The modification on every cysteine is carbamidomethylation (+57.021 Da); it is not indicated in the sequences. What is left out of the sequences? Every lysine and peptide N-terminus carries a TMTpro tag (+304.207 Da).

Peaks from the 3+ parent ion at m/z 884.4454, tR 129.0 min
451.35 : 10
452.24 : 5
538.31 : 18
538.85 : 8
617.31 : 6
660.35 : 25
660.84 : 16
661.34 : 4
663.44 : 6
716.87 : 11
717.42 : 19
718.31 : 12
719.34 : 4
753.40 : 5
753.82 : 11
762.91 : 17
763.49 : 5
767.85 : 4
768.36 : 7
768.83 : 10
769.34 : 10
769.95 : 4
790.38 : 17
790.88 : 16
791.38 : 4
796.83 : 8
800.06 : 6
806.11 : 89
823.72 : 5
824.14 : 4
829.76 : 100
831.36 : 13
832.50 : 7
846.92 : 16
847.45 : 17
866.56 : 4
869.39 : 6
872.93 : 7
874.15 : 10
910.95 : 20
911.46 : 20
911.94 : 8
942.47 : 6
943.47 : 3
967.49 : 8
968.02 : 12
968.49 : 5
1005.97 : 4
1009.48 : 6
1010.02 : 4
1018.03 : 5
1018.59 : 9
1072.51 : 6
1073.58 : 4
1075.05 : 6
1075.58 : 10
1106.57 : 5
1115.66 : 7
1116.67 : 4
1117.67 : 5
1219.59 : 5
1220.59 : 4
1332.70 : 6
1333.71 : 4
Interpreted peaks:
m/z 538.31: b7 2+
m/z 617.31: y6
m/z 660.35: b9 2+
m/z 716.87: b10 2+
m/z 762.91: b18 3+
m/z 790.38: b11 2+
m/z 806.11: b19 3+
m/z 829.76: b20 3+
m/z 831.36: y8
m/z 832.50: y8 isotope
m/z 847.45: b5
m/z 911.46: b13 2+
m/z 967.49: y17 2+ or b14 2+
m/z 1018.03: b15 2+
m/z 1072.51: y10
m/z 1073.58: y10 isotope
m/z 1075.05: b17 2+
m/z 1075.58: b7
m/z 1219.59: y11
m/z 1220.59: y11 isotope
m/z 1332.70: y12
m/z 1333.71: y12 isotope
Potential peptides:
- ARGEELDEDLFLQLTGGHEAF, 0.99
Modifications: only the fixed ones; Formula: C111[13C]7H180N28[15N]2O39; Error: -2.1 ppm; Cleavages seen: 11 of 20; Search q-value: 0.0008; Protein's organism: Homo sapiens

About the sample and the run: Source organism: Homo sapiens. Sample conditions: strain: Ramos; material: cells; extract: streptavidin enrichment of probe-labelled proteins (protein-directed ABPP); method: TMT multiplex, MS3, Orbitrap; multiplexed conditions: DMSO or competitors FWG-1A, FWG-1B, FWG-2A, FWG-2B (50 µM, 3 h) followed by alkyne probes FWG-3A, FWG-3B, FWG-4A, FWG-4B (10 µM, 1 h); fraction: 06. Peptides were produced with trypsin as the protease. The fragmentation method was CID. Fragment masses are of low resolution, good to about 0.5 m/z.